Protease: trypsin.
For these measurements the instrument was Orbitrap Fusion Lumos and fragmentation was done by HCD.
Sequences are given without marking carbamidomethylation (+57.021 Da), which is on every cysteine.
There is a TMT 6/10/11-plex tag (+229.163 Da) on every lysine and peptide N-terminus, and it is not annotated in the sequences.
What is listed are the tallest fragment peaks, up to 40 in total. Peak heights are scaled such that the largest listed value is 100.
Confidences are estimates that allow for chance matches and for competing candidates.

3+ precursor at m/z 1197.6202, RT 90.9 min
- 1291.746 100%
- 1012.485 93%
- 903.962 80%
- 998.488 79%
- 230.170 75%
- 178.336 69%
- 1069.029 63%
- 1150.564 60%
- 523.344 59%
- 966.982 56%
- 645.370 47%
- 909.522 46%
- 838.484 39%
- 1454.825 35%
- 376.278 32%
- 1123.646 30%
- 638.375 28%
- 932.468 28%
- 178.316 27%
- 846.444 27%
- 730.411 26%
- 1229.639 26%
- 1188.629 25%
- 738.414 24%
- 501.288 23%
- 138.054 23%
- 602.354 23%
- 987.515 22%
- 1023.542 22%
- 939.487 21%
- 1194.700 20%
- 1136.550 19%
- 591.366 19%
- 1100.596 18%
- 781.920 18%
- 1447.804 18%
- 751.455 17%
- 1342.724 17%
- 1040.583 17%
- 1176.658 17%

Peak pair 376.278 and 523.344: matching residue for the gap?
That is a gap of 147.066, so it matches phenylalanine (F) (residue mass 147.068).

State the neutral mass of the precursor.
Subtract 1.00728 from the m/z and multiply the result by 3: 3589.839 Da.

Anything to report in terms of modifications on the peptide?
None to report.

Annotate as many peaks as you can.
y10 at 1291.746; b14²⁺ at 1012.485; b12²⁺ at 903.962; tag ion at 230.170; b15²⁺ at 1069.029; b16²⁺ at 1150.564; y2 at 523.344; b8²⁺ at 645.370; y6 at 909.522; y5 at 838.484; y11 at 1454.825; y1 at 376.278; y8 at 1123.646; y3 at 638.375; b13²⁺ at 932.468; b11²⁺ at 846.444; b9²⁺ at 738.414; b3 at 501.288; y9 at 1194.700; b10²⁺ at 781.920; y4 at 751.455; b7 at 1176.658

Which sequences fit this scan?
VGDKCSAIWSEDGCIYPATIASIDFK
Certainty: near certain
Other possibilities: none

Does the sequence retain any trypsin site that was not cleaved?
The count is 1, after K4.